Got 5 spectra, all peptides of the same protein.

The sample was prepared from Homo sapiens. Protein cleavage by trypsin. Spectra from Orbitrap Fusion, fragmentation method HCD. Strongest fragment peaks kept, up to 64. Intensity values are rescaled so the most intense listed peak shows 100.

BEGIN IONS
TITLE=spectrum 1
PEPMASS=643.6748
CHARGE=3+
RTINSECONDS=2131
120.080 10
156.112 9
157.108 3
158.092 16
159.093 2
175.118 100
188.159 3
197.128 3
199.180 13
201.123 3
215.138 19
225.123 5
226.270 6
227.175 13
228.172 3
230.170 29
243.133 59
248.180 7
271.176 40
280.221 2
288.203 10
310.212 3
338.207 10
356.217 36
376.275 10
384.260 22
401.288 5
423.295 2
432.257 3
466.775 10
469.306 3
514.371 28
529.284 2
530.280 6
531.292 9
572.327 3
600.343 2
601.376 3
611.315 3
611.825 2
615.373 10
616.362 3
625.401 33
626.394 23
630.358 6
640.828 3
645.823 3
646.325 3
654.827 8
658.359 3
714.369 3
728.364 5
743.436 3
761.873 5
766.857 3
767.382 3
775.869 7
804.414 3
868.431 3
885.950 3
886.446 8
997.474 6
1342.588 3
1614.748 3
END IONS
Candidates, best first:
  (tmt)-K(tmt)TEDEC(cam)SFVSLR (99%)
Ions assigned: {"175.118": "y(1)", "288.203": "y(2)", "868.431": "y(7)", "997.474": "y(8)", "1342.588": "y(11)", "466.775": "b(4)^2+", "531.292": "b(5)^2+", "611.315": "b(6)^2+", "654.827": "b(7)^2+", "728.364": "b(8)^2+", "157.108": "y(1)-H2O", "158.092": "y(1)-NH3", "271.176": "y(2)-NH3", "645.823": "b(7)-H2O^2+", "120.080": "immonium F", "230.170": "cleaved tag", "646.325": "b(7)-H2O^2+ isotope"}

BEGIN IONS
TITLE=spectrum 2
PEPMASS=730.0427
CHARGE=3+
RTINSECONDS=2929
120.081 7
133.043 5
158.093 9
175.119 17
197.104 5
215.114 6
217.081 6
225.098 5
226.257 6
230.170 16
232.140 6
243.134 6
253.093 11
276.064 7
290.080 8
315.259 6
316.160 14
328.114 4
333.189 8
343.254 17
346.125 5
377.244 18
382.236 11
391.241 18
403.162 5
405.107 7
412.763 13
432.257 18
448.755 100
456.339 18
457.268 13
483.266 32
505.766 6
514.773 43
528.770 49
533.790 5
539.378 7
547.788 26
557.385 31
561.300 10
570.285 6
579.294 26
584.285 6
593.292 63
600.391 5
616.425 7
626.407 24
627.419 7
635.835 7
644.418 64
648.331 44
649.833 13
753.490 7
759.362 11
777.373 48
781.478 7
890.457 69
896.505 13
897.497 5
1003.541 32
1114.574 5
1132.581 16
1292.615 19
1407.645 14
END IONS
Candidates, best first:
  (tmt)-LLTSHDC(cam)EILESEVTGR (99%)
Ions assigned: {"175.119": "y(1)", "232.140": "y(2)", "333.189": "y(3)", "432.257": "y(4)", "561.300": "y(5)", "648.331": "y(6)", "777.373": "y(7)", "890.457": "y(8)", "1003.541": "y(9)", "1132.581": "y(10)", "1292.615": "y(11)", "1407.645": "y(12)", "343.254": "b(1)", "456.339": "b(2)", "557.385": "b(3)", "644.418": "b(4)", "781.478": "b(5)", "391.241": "b(5)^2+", "896.505": "b(6)", "448.755": "b(6)^2+", "528.770": "b(7)^2+", "593.292": "b(8)^2+", "649.833": "b(9)^2+", "158.093": "y(1)-NH3", "215.114": "y(2)-NH3", "316.160": "y(3)-NH3", "759.362": "y(7)-H2O", "1114.574": "y(10)-H2O", "539.378": "b(3)-H2O", "626.407": "b(4)-H2O", "382.236": "b(5)-H2O^2+", "584.285": "b(8)-H2O^2+", "315.259": "a(1)", "616.425": "a(4)", "197.104": "internal-SH-CO", "217.081": "internal-ES", "225.098": "internal-SH", "243.134": "internal-EI", "253.093": "internal-HD", "276.064": "internal-DC(cam)", "290.080": "internal-C(cam)E", "328.114": "internal-ESE-H2O", "346.125": "internal-ESE", "403.162": "internal-C(cam)EI", "405.107": "internal-DC(cam)E", "133.043": "immonium C(cam)", "230.170": "cleaved tag"}

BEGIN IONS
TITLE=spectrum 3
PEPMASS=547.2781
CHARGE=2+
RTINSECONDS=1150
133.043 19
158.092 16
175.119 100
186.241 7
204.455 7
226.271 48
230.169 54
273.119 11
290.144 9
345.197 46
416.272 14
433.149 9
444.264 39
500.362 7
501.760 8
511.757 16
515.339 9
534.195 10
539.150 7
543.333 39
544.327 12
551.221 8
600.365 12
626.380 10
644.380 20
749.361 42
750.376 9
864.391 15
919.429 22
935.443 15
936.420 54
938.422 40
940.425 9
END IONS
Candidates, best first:
  (tmt)-DVVTC(cam)DR (99%)
Ions assigned: {"175.119": "y(1)", "290.144": "y(2)", "551.221": "y(4)", "749.361": "y(6)", "345.197": "b(1)", "444.264": "b(2)", "543.333": "b(3)", "644.380": "b(4)", "919.429": "b(6)", "158.092": "y(1)-NH3", "273.119": "y(2)-NH3", "433.149": "y(3)-NH3", "534.195": "y(4)-NH3", "416.272": "a(2)", "515.339": "a(3)", "133.043": "immonium C(cam)", "230.169": "cleaved tag"}

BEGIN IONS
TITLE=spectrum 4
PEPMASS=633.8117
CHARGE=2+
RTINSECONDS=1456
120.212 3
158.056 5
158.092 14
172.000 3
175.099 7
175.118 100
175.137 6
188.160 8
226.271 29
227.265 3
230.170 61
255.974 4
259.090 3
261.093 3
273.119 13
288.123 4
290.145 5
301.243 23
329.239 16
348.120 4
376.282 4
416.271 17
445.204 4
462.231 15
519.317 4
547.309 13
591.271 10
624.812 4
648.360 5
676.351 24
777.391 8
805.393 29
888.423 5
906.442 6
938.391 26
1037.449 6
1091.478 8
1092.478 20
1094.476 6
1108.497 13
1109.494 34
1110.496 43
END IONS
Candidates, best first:
  (tmt)-VSMEETADR (99%)
Ions assigned: {"175.118": "y(1)", "290.145": "y(2)", "462.231": "y(4)", "591.271": "y(5)", "938.391": "y(8)", "329.239": "b(1)", "416.271": "b(2)", "547.309": "b(3)", "676.351": "b(4)", "805.393": "b(5)", "906.442": "b(6)", "158.092": "y(1)-NH3", "273.119": "y(2)-NH3", "445.204": "y(4)-NH3", "888.423": "b(6)-H2O", "301.243": "a(1)", "519.317": "a(3)", "648.360": "a(4)", "624.812": "precursor-H2O^2+", "259.090": "internal-EE", "348.120": "internal-SME", "230.170": "cleaved tag"}

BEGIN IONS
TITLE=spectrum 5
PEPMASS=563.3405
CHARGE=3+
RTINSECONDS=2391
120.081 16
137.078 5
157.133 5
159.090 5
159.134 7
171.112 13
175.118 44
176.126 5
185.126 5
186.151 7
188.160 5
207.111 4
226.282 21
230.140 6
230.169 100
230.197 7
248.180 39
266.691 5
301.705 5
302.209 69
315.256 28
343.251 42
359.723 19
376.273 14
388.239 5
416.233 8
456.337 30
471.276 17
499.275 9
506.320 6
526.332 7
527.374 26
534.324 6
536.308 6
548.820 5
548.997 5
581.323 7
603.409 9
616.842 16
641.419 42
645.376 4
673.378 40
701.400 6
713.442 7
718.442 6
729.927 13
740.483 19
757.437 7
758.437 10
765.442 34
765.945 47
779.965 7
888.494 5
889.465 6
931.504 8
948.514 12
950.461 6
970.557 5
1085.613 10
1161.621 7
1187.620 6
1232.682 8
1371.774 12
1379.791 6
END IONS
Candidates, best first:
  (tmt)-ILANVTEDAK(tmt)R (99%)
Ions assigned: {"175.118": "y(1)", "266.691": "y(2)^2+", "603.409": "y(3)", "302.209": "y(3)^2+", "718.442": "y(4)", "359.723": "y(4)^2+", "948.514": "y(6)", "1161.621": "y(8)", "581.323": "y(8)^2+", "1232.682": "y(9)", "616.842": "y(9)^2+", "673.378": "y(10)^2+", "343.251": "b(1)", "456.337": "b(2)", "527.374": "b(3)", "641.419": "b(4)", "740.483": "b(5)", "1085.613": "b(8)", "931.504": "y(6)-NH3", "315.256": "a(1)", "230.169": "cleaved tag"}

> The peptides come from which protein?
E3 ubiquitin-protein ligase RNF213 (RNF213, Q63HN8).